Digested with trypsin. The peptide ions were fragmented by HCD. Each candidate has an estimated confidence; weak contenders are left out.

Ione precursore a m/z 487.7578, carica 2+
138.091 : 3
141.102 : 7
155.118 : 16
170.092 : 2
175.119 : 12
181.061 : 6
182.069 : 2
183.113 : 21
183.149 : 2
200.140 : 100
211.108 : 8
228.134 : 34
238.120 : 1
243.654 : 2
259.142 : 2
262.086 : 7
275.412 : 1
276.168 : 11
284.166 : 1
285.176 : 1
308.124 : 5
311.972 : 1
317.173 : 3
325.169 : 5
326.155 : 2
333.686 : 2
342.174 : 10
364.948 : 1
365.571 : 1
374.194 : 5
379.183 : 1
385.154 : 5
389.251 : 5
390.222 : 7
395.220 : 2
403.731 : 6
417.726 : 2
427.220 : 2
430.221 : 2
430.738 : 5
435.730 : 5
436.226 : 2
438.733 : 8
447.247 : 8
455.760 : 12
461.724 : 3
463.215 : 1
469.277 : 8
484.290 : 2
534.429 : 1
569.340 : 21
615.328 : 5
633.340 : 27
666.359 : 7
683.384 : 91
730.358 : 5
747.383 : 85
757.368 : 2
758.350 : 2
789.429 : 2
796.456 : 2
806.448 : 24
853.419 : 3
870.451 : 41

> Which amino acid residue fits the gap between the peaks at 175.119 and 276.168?
The gap equals 101.049 and corresponds to threonine (T), which has a residue mass of 101.048.

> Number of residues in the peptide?
Residue count: 8.

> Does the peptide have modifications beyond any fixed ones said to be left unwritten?
Yes, record oxidation on M4.

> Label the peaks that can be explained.
y1 175.119
a2 200.140
b2-NH3 211.108
b2 228.134
y4++ 243.654
y2-NH3 259.142
int(NM(+15.99)) 262.086
y2 276.168
y5-CH4SO++ 285.176
y5++ 317.173
b3 342.174
y6++ 374.194
y3 389.251
y7++ 430.738
parent-CH4SO++ 455.760
y4-NH3 469.277
y5-CH4SO 569.340
y5-H2O 615.328
y5 633.340
y6-CH4SO 683.384
y6-NH3 730.358
y6 747.383

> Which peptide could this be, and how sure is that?
NLNM(+15.99)PLTR
Match confidence: 0.99